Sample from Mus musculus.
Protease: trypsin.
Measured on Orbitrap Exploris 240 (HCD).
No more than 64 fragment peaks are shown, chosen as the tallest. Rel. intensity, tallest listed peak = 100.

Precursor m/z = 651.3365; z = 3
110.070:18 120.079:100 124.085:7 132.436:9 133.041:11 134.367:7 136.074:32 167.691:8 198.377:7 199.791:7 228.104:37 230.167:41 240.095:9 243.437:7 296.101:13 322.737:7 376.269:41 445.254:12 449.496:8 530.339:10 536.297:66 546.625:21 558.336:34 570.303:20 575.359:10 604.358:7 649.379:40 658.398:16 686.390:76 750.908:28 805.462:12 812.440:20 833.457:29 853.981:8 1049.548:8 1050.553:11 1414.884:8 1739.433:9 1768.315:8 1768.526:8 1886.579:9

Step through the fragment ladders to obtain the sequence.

The uncharged mass of the precursor at m/z 651.3365 (3+) is 1950.988 Da.

The y-ion series, read from the C-terminus, with a start of 19.018 (water plus a proton):
y1 376.269: +357.251 = K(+229.16)
y2 536.297: +160.028 = C(+57.02)
y3 649.379: +113.082 = L/I
y4 812.440: +163.061 = Y
Subtracting the last y ion from MH+: 1139.55 = a gap of unknown composition

b ladder as read from the N-terminus, with a proton (1.007) as the base:
b2 445.254: +444.247 = possibly N + T, or Q + S, after taking off the terminal +229.16 (order not shown)
b3 558.336: +113.082 = L/I
b4 686.390: +128.054 = Q
b5 833.457: +147.067 = F

Between the cleavages of b 833.457 and y 812.440, by the precursor mass: 307.11 = possibly C(+57.02) + F (order not shown)

These singly charged ions give only part of the sequence: [444.247 Da]LQF[307.11 Da]YLC(cam)K(tmt). Leu and Ile weigh the same, so both are written L.

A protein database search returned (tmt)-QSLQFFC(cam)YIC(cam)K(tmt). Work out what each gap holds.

Gap 444.247 -> (tmt)-QS (444.254)
Gap 307.11 -> FC(cam) (307.099)
Total: 1951.010 Da calculated, 1950.988 Da from the precursor.

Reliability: 99%
Fragment assignments:
120.079 F immonium
133.041 C(cam) immonium
136.074 Y immonium
230.167 tag ion
376.269 y1
445.254 b2
530.339 a3
536.297 y2
558.336 b3
649.379 y3
658.398 a4
686.390 b4
805.462 a5
812.440 y4
833.457 b5